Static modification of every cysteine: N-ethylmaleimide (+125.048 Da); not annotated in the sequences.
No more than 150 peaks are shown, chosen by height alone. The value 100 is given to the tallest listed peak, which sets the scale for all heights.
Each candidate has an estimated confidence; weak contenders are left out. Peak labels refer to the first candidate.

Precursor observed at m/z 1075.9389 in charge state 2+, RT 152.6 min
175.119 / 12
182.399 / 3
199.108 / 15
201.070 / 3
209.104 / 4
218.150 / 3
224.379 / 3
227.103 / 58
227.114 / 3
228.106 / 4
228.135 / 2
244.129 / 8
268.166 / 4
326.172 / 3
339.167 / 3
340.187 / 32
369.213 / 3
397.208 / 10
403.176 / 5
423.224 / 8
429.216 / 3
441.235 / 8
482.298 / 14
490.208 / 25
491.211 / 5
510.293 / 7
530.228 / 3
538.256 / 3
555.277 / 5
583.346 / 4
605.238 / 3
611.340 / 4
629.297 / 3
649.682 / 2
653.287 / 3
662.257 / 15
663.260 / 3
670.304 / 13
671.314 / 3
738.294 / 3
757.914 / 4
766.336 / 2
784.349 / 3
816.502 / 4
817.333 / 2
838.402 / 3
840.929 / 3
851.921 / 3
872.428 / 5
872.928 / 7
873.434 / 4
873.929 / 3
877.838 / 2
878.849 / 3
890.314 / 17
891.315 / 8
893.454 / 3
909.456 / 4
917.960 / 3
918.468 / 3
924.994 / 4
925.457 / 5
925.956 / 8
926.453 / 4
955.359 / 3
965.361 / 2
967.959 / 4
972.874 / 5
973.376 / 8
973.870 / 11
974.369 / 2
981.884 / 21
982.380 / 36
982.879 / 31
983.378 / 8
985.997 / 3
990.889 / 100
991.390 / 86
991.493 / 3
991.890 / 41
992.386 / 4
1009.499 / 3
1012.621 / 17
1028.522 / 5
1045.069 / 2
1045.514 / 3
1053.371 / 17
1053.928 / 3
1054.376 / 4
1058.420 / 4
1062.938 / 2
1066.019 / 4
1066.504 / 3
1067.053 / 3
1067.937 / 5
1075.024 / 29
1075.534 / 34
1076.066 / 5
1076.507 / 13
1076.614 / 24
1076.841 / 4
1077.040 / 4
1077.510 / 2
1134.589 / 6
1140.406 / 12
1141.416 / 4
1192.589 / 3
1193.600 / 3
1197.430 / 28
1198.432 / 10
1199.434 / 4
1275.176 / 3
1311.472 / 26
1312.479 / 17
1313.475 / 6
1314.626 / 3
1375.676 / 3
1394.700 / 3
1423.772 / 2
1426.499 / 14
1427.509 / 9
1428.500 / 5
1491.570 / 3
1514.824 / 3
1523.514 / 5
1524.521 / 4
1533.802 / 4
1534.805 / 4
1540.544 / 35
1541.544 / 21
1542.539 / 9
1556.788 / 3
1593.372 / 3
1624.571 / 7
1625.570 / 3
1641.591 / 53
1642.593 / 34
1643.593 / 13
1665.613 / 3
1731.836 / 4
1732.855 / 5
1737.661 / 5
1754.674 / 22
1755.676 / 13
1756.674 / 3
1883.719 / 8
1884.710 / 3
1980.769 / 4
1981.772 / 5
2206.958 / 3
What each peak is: y1 +R at 175.119 | y2 +C at 403.176 | y3 +S at 490.208 | y4 +D at 605.238 | y5 +G at 662.257 | y6 +C at 890.314 | y7 +Y at 1053.371 | y8 +S at 1140.406 | y9 +G at 1197.430 | y10 +N at 1311.472 | y11 +D at 1426.499 | y12 +N at 1540.544 | y13 +T at 1641.591 | y14 +L at 1754.674 | y14^2 at 877.838 | y15 +E at 1883.719 | y16 +P at 1980.769 | y16^2 at 990.889 | b3 +GLP at 268.166 | b4 +E at 397.208 | b5 +L at 510.293 | b6 +T at 611.340 | y12-NH3 at 1523.514 | y13-NH3 at 1624.571 | y14-NH3 at 1737.661 | y16-H2O^2 at 981.884 | y16-NH3^2 at 982.380 | a4 at 369.213 | a5 at 482.298 | a6 at 583.346 | internal PE-CO at 199.108 | internal PE at 227.103 | internal LPE at 340.187 | internal PELT at 441.235 | internal PELTN at 555.277 | internal PELTND at 670.304 | internal PE M+1 at 228.106 | y3 M+1 at 491.211 | y5 M+1 at 663.260 | internal PELTND M+1 at 671.314 | y6 M+1 at 891.315 | y16-NH3^2 M+1 at 982.879 | y16-NH3^2 M+2 at 983.378 | y16^2 M+1 at 991.390 | y16^2 M+2 at 991.890 | y16^2 M+3 at 992.386 | y7 M+1 at 1054.376 | y8 M+1 at 1141.416 | y9 M+1 at 1198.432 | y9 M+2 at 1199.434 | y10 M+1 at 1312.479 | y10 M+2 at 1313.475 | y11 M+1 at 1427.509 | y11 M+2 at 1428.500 | y12-NH3 M+1 at 1524.521 | y12 M+1 at 1541.544 | y12 M+2 at 1542.539 | y13-NH3 M+1 at 1625.570 | y13 M+1 at 1642.593 | y13 M+2 at 1643.593 | y14 M+1 at 1755.676 | y14 M+2 at 1756.674 | y15 M+1 at 1884.710 | y16 M+1 at 1981.772
Possible sequences:
#1 GLPELTNDNGSYCGDSCR (99%)
Modifications: only the fixed ones | Precursor error: -2.2 ppm | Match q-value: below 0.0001

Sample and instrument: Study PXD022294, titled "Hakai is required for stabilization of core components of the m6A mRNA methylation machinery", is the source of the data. The sample was taken from Drosophila melanogaster. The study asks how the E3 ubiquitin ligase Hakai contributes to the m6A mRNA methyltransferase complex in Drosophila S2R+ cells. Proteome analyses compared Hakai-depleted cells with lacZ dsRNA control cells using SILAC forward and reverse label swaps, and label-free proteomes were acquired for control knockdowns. Conditions of this sample: strain: S2R+; material: cells; genotype: control knockdown (lacZ dsRNA). Digest: trypsin. Recorded with HCD fragmentation (instrument: Q Exactive Plus).